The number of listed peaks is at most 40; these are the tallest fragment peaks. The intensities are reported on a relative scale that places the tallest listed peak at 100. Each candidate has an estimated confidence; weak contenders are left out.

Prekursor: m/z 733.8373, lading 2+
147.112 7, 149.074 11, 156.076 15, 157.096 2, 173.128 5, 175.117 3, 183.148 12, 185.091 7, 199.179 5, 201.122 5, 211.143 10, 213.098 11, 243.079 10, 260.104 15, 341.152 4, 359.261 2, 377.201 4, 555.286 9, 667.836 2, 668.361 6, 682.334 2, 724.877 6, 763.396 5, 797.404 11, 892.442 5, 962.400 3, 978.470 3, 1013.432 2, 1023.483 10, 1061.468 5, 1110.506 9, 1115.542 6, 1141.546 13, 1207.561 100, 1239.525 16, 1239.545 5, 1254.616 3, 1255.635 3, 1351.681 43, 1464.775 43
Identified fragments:
mz,ion
147.11,y1
359.26,y3
763.40,y7
892.44,y8
1023.48,y9
1110.51,y10
1207.56,y11
260.10,b2
243.08,b2-NH3
Ranking:
  MQPSMESDMALVK	0.99
Mods: none
Molecular formula: C60H103N15O21S3
Calculated mass: 1465.6615 Da
Explained intensity: 37%
Bond coverage: 7 of 12
Source protein: Microtubule-associated protein 4 (MAP4, P27816)
Location: 292-304
Species: Homo sapiens
Precursor neutral mass: 1465.660 Da
Termini: one end was not made by the enzyme
Stretches of unproven order: M1-Q2, S7-A10, L11-V12

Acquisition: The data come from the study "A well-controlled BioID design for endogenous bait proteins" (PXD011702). The sample comes from Homo sapiens. Sample conditions: strain: HCT116; material: cells; treatment: doxorubicin and biotin; dose: doxorubicin 1 µM; biotin 50 µM; time: 24 h; medium: McCoy's 5A with dialyzed FBS; extract: streptavidin enrichment of biotinylated proteins. Digestion: trypsin. For these measurements the instrument was Q Exactive. Where isotope peaks gave a fragment's charge, it was converted to its singly charged m/z.